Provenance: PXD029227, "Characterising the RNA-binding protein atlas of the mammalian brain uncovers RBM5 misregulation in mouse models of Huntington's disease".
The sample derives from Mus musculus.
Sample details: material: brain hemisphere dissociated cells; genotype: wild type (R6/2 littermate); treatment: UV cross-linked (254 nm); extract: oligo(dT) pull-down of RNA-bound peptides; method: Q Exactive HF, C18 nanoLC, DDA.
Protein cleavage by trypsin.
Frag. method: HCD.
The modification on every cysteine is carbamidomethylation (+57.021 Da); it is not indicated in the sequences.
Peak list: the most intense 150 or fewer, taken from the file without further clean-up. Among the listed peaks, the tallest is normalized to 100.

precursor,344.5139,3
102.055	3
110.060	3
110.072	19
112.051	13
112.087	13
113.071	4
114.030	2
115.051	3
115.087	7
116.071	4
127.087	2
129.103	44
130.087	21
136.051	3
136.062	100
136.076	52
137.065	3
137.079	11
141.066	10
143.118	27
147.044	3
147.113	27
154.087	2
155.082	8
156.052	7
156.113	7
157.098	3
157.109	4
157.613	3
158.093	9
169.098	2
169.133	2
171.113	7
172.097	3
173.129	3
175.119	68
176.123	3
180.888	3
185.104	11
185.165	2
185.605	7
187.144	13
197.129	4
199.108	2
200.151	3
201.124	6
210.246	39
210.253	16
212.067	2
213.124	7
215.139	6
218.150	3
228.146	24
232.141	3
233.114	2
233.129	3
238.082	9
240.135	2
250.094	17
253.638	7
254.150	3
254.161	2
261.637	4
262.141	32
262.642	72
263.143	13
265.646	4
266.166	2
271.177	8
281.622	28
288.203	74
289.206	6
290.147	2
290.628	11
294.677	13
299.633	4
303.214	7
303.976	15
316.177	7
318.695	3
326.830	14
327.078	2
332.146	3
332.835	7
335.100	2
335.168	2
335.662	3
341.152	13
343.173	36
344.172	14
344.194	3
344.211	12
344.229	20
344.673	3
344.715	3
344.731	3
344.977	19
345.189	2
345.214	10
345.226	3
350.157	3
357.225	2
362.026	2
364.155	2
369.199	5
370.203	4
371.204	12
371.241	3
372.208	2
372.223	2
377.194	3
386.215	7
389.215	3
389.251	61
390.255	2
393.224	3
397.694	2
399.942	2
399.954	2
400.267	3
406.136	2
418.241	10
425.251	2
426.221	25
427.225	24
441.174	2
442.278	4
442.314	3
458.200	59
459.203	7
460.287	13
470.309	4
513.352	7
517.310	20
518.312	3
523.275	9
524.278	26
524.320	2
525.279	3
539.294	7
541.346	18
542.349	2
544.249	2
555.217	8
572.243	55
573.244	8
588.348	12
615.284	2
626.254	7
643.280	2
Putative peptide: RADDNATIR
Chance of being right: 99%
Formula: C40H70N16O16
Calculated mass: 1030.5156 Da
Share of listed intensity explained: 27%
Bond coverage: 6 of 8
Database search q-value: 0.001
Protein match: Eukaryotic translation initiation factor 3 subunit G (Eif3g, Q9Z1D1)
Location: 234-242
Taxon: Mus musculus
Observed mass: 1030.520 Da
Stretches of unproven order: R1-A2
Fragment annotation: imm(R-NH3) 112.087, y1-H2O+ 157.109, y1-NH3+ 158.093, y1+ 175.119, y1+ iso1 176.123, a2+ 200.151, b2+ 228.146, y2-NH3+ 271.177, y2+ 288.203, y2+ iso1 289.206, b7-NH3++ 364.155, y3-H2O+ 371.241, y3-NH3+ 372.223, y3+ 389.251, y3+ iso1 390.255, b4-NH3+ 441.174, y4-H2O+ 442.278, b4+ 458.200, b4+ iso1 459.203, y4+ 460.287, a5+ 544.249, b5-NH3+ 555.217, b5+ 572.243, b5+ iso1 573.244, a6+ 615.284, b6-NH3+ 626.254, b6+ 643.280